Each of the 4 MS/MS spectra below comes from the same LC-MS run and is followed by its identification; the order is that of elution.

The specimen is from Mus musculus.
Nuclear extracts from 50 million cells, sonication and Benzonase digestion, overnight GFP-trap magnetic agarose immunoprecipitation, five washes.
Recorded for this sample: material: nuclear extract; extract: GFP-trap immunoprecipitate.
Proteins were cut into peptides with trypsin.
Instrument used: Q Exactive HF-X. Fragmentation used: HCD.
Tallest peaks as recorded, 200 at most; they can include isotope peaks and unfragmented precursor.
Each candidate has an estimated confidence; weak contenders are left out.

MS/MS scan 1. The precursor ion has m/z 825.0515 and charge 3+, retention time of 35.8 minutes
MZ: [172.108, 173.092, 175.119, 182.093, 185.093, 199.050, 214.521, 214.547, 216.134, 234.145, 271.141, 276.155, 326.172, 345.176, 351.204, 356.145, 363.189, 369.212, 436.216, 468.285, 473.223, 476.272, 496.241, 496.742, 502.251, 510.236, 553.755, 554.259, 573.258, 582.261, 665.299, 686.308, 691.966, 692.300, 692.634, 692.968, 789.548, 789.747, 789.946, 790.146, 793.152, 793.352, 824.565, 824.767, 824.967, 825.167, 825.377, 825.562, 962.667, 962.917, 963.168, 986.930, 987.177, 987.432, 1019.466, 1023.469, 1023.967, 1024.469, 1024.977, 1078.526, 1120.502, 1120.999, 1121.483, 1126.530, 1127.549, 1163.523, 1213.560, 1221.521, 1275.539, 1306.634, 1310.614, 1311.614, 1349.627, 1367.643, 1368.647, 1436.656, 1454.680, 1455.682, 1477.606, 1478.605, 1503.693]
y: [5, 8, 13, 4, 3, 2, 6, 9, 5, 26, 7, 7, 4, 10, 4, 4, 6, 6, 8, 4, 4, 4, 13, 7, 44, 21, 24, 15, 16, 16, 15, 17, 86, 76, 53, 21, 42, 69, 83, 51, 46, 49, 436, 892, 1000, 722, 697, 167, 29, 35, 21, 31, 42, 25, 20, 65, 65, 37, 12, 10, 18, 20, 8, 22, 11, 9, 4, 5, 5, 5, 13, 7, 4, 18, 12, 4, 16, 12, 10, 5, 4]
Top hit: RTGYEQFHSGPSPVDHDSLESK
Assignment confidence: 90%
Backbone bonds with an ion: 8 of 21
What each peak is: y2 234.15, y3 363.19, y4 476.27, y10 1126.53, y11 1213.56, y12 1310.61, y13 1367.64, y14 1454.68, b8 1019.47, b8^2 510.24, b9^2 553.76, b10 1163.52, b10^2 582.26, b20^2 1120.50, y2-18 216.13, y3-18 345.18, y3-18^2 173.09, y13-18 1349.63, y14-18 1436.66, b10-18^2 573.26, b12-18^2 665.30, int(PSPVD) 496.24, b9^2 iso1 554.26, b20^2 iso1 1121.00, y12 iso1 1311.61, y13 iso1 1368.65, y14 iso1 1455.68

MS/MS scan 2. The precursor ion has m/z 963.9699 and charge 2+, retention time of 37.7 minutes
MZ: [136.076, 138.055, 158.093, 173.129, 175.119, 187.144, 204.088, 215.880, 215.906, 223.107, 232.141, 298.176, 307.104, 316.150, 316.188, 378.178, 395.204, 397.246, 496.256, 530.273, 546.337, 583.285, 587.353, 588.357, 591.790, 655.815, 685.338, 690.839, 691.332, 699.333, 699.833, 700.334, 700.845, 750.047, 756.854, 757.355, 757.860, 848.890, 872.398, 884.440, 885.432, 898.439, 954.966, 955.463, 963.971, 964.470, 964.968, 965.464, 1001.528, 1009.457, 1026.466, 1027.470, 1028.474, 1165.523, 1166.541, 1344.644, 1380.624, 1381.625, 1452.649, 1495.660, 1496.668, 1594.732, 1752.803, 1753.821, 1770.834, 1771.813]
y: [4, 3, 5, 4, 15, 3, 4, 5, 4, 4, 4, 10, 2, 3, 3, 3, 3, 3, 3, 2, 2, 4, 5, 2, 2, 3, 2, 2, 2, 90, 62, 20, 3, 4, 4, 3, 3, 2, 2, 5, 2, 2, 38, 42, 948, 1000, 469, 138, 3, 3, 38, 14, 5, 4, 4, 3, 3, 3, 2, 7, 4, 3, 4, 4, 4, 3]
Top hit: LTTVDSQRPGGMTSTYGR
Assignment confidence: 99%
Backbone bonds with an ion: 12 of 17
What each peak is: y1 175.12, y2 232.14, y3 395.20, y4 496.26, y5 583.29, y8 872.40, y10 1026.47, y11^2 591.79, y12^2 655.82, y13^2 699.33, y14^2 756.85, b3 316.19, b5 530.27, b13 1344.64, b17 1752.80, y1-17 158.09, y3-17 378.18, y10-17 1009.46, y13-17 1380.62, y14-17 1495.66, y15-17 1594.73, b3-18 298.18, b4-18 397.25, b8-17 884.44, a2 187.14, prec-18^2 954.97, prec^2 963.97, int(TVD) 316.15, imm Y 136.08, y13^2 iso1 699.83, y13^2 iso2 700.33, y14^2 iso1 757.36, y14^2 iso2 757.86, prec-18^2 iso1 955.46, prec^2 iso1 964.47, prec^2 iso2 964.97, prec^2 iso3 965.46, y10 iso1 1027.47, y10 iso2 1028.47, y13-17 iso1 1381.63, y14-17 iso1 1496.67

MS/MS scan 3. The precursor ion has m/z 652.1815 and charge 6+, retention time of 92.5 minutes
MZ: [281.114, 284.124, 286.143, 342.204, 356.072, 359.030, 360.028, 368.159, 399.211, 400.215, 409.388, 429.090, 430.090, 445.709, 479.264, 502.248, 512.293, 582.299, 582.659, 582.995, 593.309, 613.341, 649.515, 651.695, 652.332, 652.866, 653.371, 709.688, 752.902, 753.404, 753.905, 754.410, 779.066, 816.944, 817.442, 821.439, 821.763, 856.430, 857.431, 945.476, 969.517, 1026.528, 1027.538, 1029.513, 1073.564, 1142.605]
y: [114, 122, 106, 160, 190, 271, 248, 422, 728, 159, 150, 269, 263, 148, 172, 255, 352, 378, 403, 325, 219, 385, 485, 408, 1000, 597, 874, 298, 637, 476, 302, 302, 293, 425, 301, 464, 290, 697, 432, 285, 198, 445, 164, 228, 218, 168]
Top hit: QQQEGLSHLISIIKDDLEDIKLVEHGLNETIHSR
Assignment confidence: 90%
Backbone bonds with an ion: 10 of 33
What each peak is: y3 399.21, y4 512.29, y5 613.34, y7 856.43, y7^3 286.14, y8 969.52, y9 1026.53, y10^2 582.30, y13^2 752.90, y14^2 816.94, y15^3 582.66, b3-17 368.16, b8-18^2 445.71, b9-18^2 502.25, int(LVE) 342.20, int(LVEH) 479.26, y3 iso1 400.22, y15^3 iso1 583.00, y13^2 iso1 753.40, y13^2 iso2 753.91, y13^2 iso3 754.41, y14^2 iso1 817.44, y7 iso1 857.43, y9 iso1 1027.54

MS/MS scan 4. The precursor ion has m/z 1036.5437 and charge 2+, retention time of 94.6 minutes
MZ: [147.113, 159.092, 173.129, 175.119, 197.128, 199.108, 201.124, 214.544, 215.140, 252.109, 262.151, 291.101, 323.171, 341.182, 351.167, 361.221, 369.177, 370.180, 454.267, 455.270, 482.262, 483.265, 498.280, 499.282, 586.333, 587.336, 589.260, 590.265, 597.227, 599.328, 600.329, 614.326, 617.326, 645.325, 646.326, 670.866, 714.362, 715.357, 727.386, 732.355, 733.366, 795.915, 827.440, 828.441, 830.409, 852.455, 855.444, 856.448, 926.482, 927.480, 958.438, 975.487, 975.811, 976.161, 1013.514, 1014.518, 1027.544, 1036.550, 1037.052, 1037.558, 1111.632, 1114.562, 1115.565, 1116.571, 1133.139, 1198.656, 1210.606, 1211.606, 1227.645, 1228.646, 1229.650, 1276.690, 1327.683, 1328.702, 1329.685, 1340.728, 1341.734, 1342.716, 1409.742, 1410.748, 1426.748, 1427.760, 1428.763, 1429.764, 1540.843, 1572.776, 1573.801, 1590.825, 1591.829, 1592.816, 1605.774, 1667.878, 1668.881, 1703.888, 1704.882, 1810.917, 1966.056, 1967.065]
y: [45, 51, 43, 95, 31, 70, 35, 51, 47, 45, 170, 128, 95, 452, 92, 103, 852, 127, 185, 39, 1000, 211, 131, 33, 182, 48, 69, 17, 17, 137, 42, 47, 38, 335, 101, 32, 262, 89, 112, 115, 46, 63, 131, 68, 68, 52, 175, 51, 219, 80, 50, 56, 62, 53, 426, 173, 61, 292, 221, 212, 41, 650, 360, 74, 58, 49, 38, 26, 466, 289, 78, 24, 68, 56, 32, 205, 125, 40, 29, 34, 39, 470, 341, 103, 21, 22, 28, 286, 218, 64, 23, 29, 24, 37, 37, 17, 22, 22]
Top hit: [Gln->pyro-Glu]-QGSILYSLLTSAQQTHVSR
Assignment confidence: 99%
Backbone bonds with an ion: 15 of 18
What each peak is: y1 175.12, y2 262.15, y3 361.22, y4 498.28, y5 599.33, y6 727.39, y7 855.44, y8 926.48, y9 1013.51, y10 1114.56, y11 1227.65, y11^2 614.33, y12 1340.73, y12^2 670.87, y13 1427.76, y14 1590.83, y14^2 795.92, y15^2 852.46, b4 369.18, b5 482.26, b6 645.33, b7 732.36, y13-18 1409.74, y14-17 1573.80, b4-18 351.17, b13-18 1327.68, a4 341.18, a5 454.27, a6 617.33, prec-18^2 1027.54, prec^2 1036.55, int(SI-28) 173.13, int(LT-18) 197.13, int(SI) 201.12, int(LT) 215.14, b4 iso1 370.18, a5 iso1 455.27, b5 iso1 483.27, y4 iso1 499.28, y5 iso1 600.33, b6 iso1 646.33, y7 iso1 856.45, y8 iso1 927.48, y9 iso1 1014.52, prec^2 iso1 1037.05, prec^2 iso2 1037.56, y10 iso1 1115.57, y10 iso2 1116.57, y11 iso1 1228.65, y11 iso2 1229.65, y12 iso1 1341.73, y13-18 iso1 1410.75, y13 iso1 1428.76, y13 iso2 1429.76, y14 iso1 1591.83